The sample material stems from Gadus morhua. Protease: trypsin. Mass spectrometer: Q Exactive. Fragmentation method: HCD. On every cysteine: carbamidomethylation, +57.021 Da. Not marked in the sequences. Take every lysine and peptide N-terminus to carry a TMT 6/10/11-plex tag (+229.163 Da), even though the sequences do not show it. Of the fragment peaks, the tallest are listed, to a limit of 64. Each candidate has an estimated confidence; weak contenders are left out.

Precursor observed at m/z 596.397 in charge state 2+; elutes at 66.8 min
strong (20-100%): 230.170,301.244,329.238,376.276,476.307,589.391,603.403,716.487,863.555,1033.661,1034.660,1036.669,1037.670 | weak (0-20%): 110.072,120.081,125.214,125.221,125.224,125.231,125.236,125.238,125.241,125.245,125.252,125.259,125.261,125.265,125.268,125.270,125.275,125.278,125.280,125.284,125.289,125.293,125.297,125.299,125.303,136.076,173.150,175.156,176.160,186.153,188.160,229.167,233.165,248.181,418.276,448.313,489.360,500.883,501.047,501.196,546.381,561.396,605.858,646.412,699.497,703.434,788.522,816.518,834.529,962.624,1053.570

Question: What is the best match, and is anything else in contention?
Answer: VFLGGLK, 99%

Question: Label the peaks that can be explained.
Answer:
m/z 376.28: y1
m/z 489.36: y2
m/z 546.38: y3
m/z 603.40: y4
m/z 716.49: y5
m/z 863.56: y6
m/z 329.24: b1
m/z 476.31: b2
m/z 589.39: b3
m/z 646.41: b4
m/z 703.43: b5
m/z 816.52: b6
m/z 301.24: a1
m/z 448.31: a2
m/z 561.40: a3
m/z 788.52: a6
m/z 120.08: imm(F)
m/z 230.17: cleaved tag

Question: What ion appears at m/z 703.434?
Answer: m/z 703.434 is due to b5, that is, the first 5 residues (VFLGG), charge 1+.

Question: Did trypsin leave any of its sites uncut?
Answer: No.